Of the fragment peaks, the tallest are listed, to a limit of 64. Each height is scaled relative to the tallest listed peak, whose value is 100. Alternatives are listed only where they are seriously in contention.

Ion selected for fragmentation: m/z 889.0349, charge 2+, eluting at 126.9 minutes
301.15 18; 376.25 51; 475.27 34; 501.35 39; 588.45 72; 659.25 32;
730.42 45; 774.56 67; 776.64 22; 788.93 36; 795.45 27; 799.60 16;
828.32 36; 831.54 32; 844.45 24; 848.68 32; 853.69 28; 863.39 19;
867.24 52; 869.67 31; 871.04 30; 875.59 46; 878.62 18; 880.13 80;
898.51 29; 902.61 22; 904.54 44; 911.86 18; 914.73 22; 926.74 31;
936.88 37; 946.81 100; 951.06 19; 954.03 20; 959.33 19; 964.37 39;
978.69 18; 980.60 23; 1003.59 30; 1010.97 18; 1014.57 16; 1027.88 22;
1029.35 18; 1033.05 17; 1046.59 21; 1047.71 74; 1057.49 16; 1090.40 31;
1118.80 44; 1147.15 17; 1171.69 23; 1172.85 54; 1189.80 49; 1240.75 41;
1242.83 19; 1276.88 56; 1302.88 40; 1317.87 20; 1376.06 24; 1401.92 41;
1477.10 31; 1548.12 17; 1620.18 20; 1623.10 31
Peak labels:
| m/z | ion |
|---|---|
| 376.25 | y1 +K(tmt) |
| 475.27 | y2 +V |
| 774.56 | y4 +WL |
| 875.59 | y5 +T |
| 946.81 | y6 +A |
| 1047.71 | y7 +T |
| 1118.80 | y8 +A |
| 1189.80 | y9 +A |
| 1276.88 | y10 +S |
| 1376.06 | y11 +V |
| 1477.10 | y12 +T |
| 301.15 | b1 +(tmt)-A |
| 501.35 | b3 +TV |
| 659.25 | b5 +SA |
| 730.42 | b6 +A |
| 831.54 | b7 +T |
| 902.61 | b8 +A |
| 1003.59 | b9 +T |
| 1302.88 | b11 +WL |
| 1401.92 | b12 +V |
| 588.45 | y3 or b4 |
| 1171.69 | b10-H2O or y9-H2O |
| 880.13 | parent-H2O²⁺ |
Putative peptide: (tmt)-ATVSAATATWLVK(tmt)
Match confidence: very high
Also possible: nothing close
PTMs: a TMT 6/10/11-plex tag on the N-terminus and a TMT 6/10/11-plex tag on K13; Calculated mass: 1776.0551 Da; Error: +0.1 ppm; Bonds covered: 11 of 12; Source protein: RUS family member 1 (RUSF1, Q96GQ5); Protein positions: 126-138; Protein's organism: Homo sapiens; Observed mass: 1776.055 Da; Stretches of unproven order: W10-L11

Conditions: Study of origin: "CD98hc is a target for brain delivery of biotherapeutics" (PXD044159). Species of origin: Homo sapiens. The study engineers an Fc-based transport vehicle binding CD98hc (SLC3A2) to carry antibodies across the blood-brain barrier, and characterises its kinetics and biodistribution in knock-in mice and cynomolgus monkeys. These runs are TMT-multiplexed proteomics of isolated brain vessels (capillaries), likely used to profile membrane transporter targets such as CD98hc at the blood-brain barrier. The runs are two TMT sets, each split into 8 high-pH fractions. Digestion was done with trypsin. MS2 spectra: CID, acquired on Orbitrap Fusion. Fragment masses are of low resolution, good to about 0.5 m/z.